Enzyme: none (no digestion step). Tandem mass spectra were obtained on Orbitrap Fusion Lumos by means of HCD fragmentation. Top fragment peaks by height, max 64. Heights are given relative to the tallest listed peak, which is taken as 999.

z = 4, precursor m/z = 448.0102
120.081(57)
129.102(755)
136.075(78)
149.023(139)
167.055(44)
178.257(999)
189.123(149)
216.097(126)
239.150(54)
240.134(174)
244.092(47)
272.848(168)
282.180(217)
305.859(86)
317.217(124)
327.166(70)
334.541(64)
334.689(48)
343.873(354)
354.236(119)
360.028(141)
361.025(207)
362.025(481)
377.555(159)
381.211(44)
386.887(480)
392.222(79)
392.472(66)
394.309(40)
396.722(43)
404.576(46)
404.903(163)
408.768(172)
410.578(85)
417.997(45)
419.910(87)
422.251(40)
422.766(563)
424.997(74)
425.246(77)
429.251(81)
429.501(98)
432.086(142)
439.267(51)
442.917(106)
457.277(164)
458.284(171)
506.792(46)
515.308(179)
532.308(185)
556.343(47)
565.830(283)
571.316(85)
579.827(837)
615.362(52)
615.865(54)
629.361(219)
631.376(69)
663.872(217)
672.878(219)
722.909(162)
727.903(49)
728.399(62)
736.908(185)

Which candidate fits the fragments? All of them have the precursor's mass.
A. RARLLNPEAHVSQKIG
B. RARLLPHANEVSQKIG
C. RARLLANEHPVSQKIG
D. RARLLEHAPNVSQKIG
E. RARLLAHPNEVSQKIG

B fits best. b and y ions matched: 10 for A, 17 for B, 10 for C, 10 for D and 14 for E.

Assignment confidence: 0.99
Interpreted peaks: {"y2": 189.123, "y3": 317.217, "y5": 532.308, "y6": 631.376, "b6++": 354.236, "b7++": 422.766, "b7+++": 282.180, "b8++": 458.284, "b8+++": 305.859, "b9++": 515.308, "b9+++": 343.873, "b10++": 579.827, "b10+++": 386.887, "b11++": 629.361, "b11+++": 419.910, "b12++": 672.878, "b13++": 736.908, "b9-NH3++": 506.792, "b10-NH3++": 571.316, "b12-H2O++": 663.872, "b13-H2O++": 727.903, "b13-NH3++": 728.399, "int. SQ": 216.097, "int. NE": 244.092, "int. SQKI": 457.277}